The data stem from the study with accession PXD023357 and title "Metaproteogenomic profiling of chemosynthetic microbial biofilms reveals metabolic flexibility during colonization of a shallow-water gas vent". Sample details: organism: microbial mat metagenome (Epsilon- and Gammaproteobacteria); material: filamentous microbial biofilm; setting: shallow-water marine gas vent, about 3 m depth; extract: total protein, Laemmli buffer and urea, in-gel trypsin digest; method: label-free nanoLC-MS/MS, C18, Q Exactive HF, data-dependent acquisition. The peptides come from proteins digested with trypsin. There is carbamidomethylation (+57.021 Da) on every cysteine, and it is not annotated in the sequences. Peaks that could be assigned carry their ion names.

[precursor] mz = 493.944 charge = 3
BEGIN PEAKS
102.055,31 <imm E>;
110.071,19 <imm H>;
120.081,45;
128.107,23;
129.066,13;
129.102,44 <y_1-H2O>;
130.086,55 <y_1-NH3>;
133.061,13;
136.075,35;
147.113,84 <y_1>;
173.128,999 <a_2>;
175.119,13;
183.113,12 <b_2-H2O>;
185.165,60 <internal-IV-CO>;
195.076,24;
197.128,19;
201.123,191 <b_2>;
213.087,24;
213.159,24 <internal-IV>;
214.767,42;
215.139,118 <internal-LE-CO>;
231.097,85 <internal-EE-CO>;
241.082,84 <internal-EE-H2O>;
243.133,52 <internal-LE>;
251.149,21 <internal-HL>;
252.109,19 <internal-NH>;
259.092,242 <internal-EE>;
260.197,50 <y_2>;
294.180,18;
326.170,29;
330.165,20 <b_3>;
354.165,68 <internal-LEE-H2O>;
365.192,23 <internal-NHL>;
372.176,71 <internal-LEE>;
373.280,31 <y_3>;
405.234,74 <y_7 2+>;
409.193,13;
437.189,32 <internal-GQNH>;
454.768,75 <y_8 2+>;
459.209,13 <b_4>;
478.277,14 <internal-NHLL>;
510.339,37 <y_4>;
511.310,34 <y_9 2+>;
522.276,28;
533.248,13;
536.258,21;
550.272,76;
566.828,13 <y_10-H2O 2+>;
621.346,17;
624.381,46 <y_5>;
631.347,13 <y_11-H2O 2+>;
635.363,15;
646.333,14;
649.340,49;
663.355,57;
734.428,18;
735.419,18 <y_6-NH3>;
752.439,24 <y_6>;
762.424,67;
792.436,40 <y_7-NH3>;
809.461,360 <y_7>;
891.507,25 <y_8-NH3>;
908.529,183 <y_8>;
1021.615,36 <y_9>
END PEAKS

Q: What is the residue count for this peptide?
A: Residue count: 13.

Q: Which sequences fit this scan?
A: SLEEIVGQNHLLK - 0.99

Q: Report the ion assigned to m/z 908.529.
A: The peak at m/z 908.529 is the ion y_8, which here means the last 8 residues (VGQNHLLK), charge 1+.

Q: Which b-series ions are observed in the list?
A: b2, b3 and b4.

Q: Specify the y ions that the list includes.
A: y1, y2, y3, y4, y5, y6, y7, y8 and y9.